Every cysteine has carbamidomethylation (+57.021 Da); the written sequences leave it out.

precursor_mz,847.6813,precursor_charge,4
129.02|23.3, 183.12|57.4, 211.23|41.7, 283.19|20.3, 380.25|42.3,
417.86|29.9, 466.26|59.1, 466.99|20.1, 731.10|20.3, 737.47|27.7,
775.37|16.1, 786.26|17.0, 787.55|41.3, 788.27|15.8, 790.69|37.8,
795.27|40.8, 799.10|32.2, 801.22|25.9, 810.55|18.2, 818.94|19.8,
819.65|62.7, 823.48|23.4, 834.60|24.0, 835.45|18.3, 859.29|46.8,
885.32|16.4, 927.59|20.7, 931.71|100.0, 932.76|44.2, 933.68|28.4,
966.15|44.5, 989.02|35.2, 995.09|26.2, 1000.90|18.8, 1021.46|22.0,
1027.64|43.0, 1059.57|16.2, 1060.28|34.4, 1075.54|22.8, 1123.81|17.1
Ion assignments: none made
Assignment: not identified
Neutral mass: 3386.696 Da

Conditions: The sample was prepared from Homo sapiens. Sample details: material: fresh frozen brain tissue; clinical group: glioblastoma multiforme. These spectra were measured on Orbitrap Fusion Lumos. Fragment masses are of low resolution, good to about 0.5 m/z.